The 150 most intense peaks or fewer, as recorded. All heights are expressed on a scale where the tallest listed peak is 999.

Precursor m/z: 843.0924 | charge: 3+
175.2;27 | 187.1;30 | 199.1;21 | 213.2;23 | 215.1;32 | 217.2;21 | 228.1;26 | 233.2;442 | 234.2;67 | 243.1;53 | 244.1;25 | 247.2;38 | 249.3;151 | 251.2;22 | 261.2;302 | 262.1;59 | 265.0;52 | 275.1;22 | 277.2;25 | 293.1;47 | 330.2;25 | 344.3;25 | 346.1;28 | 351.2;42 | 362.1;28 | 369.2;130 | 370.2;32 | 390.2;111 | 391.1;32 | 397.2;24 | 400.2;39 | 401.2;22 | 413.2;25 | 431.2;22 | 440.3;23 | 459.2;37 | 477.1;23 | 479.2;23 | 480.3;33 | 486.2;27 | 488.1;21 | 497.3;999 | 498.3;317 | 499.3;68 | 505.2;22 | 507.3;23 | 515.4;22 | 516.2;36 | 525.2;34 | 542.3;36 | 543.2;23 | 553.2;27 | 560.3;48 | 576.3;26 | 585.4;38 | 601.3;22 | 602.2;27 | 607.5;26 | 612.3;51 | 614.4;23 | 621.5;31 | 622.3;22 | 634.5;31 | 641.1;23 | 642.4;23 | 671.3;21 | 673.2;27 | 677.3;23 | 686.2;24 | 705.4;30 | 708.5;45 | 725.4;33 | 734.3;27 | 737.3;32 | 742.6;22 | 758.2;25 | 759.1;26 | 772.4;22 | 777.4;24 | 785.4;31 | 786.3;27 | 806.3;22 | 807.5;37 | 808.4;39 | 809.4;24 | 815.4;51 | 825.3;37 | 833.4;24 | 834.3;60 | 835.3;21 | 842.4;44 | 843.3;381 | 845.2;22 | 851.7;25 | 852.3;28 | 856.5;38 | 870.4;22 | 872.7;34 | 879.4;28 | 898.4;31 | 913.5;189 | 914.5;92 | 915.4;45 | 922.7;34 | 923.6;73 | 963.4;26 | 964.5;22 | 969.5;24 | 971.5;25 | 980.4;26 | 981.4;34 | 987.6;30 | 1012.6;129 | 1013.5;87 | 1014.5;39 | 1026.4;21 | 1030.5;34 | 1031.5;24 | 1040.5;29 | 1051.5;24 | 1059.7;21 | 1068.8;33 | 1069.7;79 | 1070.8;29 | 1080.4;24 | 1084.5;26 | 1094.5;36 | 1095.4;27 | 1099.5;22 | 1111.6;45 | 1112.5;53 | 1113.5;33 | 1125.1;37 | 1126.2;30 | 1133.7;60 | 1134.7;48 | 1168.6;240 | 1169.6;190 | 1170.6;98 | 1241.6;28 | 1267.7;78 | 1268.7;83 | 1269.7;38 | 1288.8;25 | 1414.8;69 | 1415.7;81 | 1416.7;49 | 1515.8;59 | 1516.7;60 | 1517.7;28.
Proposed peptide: no confident match
Neutral mass: 2526.255 Da

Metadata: The sample analysed here came from Homo sapiens. Label-free proteomic profiling of healthy human skeletal muscle biopsies from two groups, to describe molecular differences in muscle under physiological conditions. The proteomes of the two groups were compared as part of a combined morphological, transcriptomic and proteomic study. Sample conditions: material: skeletal muscle biopsy; clinical group: healthy (no neuromuscular disorder); extract: whole tissue protein lysate, tryptic digest. The sample was digested using trypsin. Spectra were recorded on Orbitrap Fusion Lumos using HCD fragmentation. The fragment scans are low resolution (about ±0.5 m/z).